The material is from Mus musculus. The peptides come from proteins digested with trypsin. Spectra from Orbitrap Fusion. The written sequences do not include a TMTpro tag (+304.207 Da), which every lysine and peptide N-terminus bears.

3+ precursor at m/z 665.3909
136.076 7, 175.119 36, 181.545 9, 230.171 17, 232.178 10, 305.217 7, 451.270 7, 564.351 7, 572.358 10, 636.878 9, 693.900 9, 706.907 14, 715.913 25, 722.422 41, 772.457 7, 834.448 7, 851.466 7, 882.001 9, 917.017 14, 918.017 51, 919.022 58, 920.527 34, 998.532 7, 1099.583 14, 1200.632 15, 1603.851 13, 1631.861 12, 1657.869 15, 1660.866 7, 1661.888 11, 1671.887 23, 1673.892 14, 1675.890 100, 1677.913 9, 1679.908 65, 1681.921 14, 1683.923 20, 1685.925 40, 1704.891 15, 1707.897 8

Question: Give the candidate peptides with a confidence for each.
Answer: GKTTFEGTILYR
Assignment confidence: confident

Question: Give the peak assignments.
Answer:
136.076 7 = imm. Y, 175.119 36 = y1, 181.545 9 = unassigned, 230.171 17 = unassigned, 232.178 10 = unassigned, 305.217 7 = tag ion, 451.270 7 = y3, 564.351 7 = y4, 572.358 10 = b5 2+, 636.878 9 = b6 2+, 693.900 9 = unassigned, 706.907 14 = b8-H2O 2+, 715.913 25 = b8 2+, 722.422 41 = y6, 772.457 7 = b9 2+, 834.448 7 = unassigned, 851.466 7 = y7, 882.001 9 = unassigned, 917.017 14 = unassigned, 918.017 51 = unassigned, 919.022 58 = unassigned, 920.527 34 = unassigned, 998.532 7 = y8, 1099.583 14 = y9, 1200.632 15 = y10, 1603.851 13 = unassigned, 1631.861 12 = unassigned, 1657.869 15 = unassigned, 1660.866 7 = unassigned, 1661.888 11 = unassigned, 1671.887 23 = unassigned, 1673.892 14 = unassigned, 1675.890 100 = unassigned, 1677.913 9 = unassigned, 1679.908 65 = unassigned, 1681.921 14 = unassigned, 1683.923 20 = unassigned, 1685.925 40 = unassigned, 1704.891 15 = unassigned, 1707.897 8 = unassigned

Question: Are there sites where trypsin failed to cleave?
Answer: 1, on the C-terminal side of K2.

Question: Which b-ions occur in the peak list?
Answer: b5, b6, b8 and b9.